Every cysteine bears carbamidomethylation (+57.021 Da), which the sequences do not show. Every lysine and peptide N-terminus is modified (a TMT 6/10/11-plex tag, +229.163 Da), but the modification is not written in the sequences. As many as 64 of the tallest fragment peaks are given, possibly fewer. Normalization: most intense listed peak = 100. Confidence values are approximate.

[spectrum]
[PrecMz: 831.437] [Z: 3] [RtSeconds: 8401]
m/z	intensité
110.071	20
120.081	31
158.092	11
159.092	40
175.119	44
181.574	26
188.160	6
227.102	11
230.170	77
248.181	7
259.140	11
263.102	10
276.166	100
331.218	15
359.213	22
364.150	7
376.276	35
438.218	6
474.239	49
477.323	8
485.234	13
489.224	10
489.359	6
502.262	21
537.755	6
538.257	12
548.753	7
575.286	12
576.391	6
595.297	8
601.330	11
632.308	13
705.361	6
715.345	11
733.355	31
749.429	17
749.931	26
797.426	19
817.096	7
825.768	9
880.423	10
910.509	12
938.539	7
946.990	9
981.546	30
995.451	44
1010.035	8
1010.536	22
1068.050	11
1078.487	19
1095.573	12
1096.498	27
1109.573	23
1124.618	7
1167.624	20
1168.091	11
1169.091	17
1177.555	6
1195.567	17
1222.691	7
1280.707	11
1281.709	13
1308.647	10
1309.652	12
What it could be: {"EDTGTFDTVLWAIGRVPETR": "high, 99%"}
PTMs: only the fixed ones
Bond coverage: 14 of 19
Protein: Thioredoxin reductase 2, mitochondrial (Txnrd2, Q9JLT4)
Observed mass: 2491.289 Da
Order not fixed by the main ion series: W11-R15, P17-E18
Assigned peaks: 276.166 y2, 230.170 intact tag, 474.239 b2, 995.451 b7, 175.119 y1, 159.092 W immonium, 733.355 b5, 120.081 F immonium, 981.546 y9-NH3, 1096.498 b8, 749.931 y13^2+ isotope, 359.213 b1, 502.262 y4, 1167.624 y10-NH3, 797.426 y7-NH3, 1078.487 b8-H2O, 749.429 y13^2+, 1195.567 b9, 331.218 a1, 485.234 y4-NH3, 1281.709 y11-NH3 isotope, 632.308 b4, 910.509 y8-NH3, 1309.652 b10 isotope, 575.286 b3, 1280.707 y11-NH3, 227.102 int(PE), 601.330 y5, 715.345 b5-H2O, 259.140 y2-NH3, 158.092 y1-NH3, 880.423 b6, 263.102 int(FD), 1308.647 b10, 825.768 precursor-NH3^3+, 1010.035 y18^2+, 364.150 int(TFD), 1177.555 b9-H2O, 705.361 a5

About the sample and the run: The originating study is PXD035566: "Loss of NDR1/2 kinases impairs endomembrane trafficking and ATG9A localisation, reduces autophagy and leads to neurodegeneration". Derived from Mus musculus. Protease for the digest: trypsin. Spectra were recorded on Orbitrap Eclipse using HCD fragmentation.